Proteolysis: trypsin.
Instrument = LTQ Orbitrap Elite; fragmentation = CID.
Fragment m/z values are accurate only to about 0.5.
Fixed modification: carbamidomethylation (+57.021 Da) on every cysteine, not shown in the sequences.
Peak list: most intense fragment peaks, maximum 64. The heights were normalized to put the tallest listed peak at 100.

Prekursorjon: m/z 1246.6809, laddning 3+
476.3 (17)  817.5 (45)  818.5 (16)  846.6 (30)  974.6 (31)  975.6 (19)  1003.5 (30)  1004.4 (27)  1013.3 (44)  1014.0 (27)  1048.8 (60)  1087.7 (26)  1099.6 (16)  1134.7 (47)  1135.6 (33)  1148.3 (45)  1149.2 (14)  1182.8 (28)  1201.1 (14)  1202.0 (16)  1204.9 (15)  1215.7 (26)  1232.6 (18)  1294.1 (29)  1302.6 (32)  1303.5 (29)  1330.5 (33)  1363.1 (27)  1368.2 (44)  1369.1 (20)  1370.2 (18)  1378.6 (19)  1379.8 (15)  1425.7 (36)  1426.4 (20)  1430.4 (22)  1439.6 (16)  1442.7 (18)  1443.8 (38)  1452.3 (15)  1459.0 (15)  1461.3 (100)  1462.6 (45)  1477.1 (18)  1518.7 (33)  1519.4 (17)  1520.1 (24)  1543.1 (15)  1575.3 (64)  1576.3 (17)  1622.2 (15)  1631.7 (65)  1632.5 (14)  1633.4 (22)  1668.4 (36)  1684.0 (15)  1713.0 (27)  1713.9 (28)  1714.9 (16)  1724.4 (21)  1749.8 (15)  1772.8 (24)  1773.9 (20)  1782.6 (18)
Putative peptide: HGPLALIDADMPVIVVAPNN(deam)ELLEKLKSNIEEVR
Confidence: about even
Alternatives: HGPLALIDADMPVIVVAPN(deam)NELLEKLKSNIEEVR, less likely
The fragments leave the site open.
Fragment matches (top candidate):
b5	476.3
b8	817.5
b8 13C	818.5
y7	846.6
y8	974.6
y8 13C	975.6
b10	1003.5
y17++	1014.0
y18++	1048.8
y9	1087.7
b11	1134.7
b11 13C	1135.6
y20++	1148.3
y33+++	1201.1
y21++	1204.9
y10	1215.7
y23++	1302.6
y24++	1368.2
y25++ or b14-H2O	1425.7
b14	1443.8
y26-H2O++	1452.3
y26++	1461.3
y27++	1518.7
y28++	1575.3
y29++	1631.7
b31++	1668.4
b17	1713.0
b17 13C	1713.9
y32++	1772.8
b33++	1782.6